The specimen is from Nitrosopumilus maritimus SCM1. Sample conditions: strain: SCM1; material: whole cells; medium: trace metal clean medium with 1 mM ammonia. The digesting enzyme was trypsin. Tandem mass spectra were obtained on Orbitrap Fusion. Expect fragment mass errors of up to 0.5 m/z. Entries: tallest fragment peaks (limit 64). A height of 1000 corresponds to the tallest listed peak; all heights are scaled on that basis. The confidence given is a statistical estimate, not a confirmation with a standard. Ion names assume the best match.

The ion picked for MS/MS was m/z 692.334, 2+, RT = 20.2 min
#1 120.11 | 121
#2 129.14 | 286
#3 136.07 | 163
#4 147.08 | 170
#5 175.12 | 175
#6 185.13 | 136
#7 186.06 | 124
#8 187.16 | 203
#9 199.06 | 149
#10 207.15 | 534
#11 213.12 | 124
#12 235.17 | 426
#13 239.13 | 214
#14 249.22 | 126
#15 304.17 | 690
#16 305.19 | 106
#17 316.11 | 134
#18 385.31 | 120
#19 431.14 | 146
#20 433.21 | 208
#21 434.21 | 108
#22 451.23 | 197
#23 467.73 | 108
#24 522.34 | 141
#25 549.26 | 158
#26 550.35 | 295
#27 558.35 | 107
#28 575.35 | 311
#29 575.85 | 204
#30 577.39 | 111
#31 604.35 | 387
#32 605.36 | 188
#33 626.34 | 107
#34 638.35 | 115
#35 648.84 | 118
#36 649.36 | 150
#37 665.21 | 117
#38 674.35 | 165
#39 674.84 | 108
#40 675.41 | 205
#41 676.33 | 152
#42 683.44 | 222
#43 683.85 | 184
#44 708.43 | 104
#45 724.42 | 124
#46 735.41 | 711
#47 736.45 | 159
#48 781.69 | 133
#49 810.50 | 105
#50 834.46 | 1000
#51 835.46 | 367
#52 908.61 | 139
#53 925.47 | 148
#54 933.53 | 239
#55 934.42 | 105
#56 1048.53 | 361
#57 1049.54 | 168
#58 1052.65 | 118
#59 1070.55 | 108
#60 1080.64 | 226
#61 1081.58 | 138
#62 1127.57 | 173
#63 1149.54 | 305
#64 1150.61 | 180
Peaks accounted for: 175.12 (y1), 304.17 (y2), 604.35 (y5), 735.41 (y6), 834.46 (y7), 933.53 (y8), 1048.53 (y9), 1149.54 (y10), 575.35 (y10++), 648.84 (y11++), 235.17 (b2), 451.23 (b4), 550.35 (b5), 649.36 (b6), 1080.64 (b10), 433.21 (b4-H2O), 207.15 (a2), 522.34 (a5), 683.44 (p-H2O++), 120.11 (Imm-F), 605.36 (y5 iso1), 736.45 (y6 iso1), 835.46 (y7 iso1), 934.42 (y8 iso1), 1049.54 (y9 iso1), 1081.58 (b10 iso1), 1150.61 (y10 iso1)
Candidates: {"SFTDVVMGKDER": 0.99}
Mods: none; Formula: C58H94N16O21S; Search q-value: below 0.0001